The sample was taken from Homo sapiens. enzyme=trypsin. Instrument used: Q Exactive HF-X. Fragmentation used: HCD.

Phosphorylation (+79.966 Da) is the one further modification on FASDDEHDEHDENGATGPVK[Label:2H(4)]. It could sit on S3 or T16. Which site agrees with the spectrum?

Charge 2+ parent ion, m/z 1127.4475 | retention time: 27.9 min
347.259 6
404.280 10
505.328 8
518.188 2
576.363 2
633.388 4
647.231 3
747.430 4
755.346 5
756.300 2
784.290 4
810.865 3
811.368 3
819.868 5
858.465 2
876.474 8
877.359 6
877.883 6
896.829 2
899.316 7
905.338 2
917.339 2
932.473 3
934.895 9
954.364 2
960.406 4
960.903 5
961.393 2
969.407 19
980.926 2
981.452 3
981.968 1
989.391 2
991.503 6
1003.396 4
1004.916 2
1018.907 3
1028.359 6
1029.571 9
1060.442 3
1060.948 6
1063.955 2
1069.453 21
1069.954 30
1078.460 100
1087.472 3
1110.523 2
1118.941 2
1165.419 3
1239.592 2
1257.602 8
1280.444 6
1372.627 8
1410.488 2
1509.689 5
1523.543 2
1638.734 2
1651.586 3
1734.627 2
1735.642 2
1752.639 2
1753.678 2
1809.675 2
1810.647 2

The answer is S3, corresponding to FAS[Phospho]DDEHDEHDENGATGPVK[Label:2H(4)]. The evidence from y17^2 at 934.895, y12 at 1257.602 and y13 at 1372.627 fits S3 and not T16.

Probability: 0.99
Fragment assignments: 347.259 -> y3, 404.280 -> y4, 505.328 -> y5, 576.363 -> y6, 633.388 -> y7, 747.430 -> y8, 876.474 -> y9, 991.503 -> y10, 1257.602 -> y12, 1372.627 -> y13, 1509.689 -> y14, 755.346 -> y14^2, 1638.734 -> y15, 819.868 -> y15^2, 934.895 -> y17^2, 858.465 -> y9-H2O, 1239.592 -> y12-H2O, 810.865 -> y15-H2O^2, 969.407 -> y18-H3PO4^2, 1004.916 -> y19-H3PO4^2, 518.188 -> b5-H3PO4, 647.231 -> b6-H3PO4, 784.290 -> b7-H3PO4, 899.316 -> b8-H3PO4, 1028.359 -> b9-H3PO4, 1165.419 -> b10-H3PO4, 1280.444 -> b11-H3PO4, 1523.543 -> b13-H3PO4, 1651.586 -> b15-H3PO4, 1752.639 -> b16-H3PO4, 905.338 -> b17-H3PO4^2, 1003.396 -> b19-H3PO4^2, 1078.460 -> p-H3PO4^2, 1118.941 -> p-NH3^2, 811.368 -> y15-H2O^2+i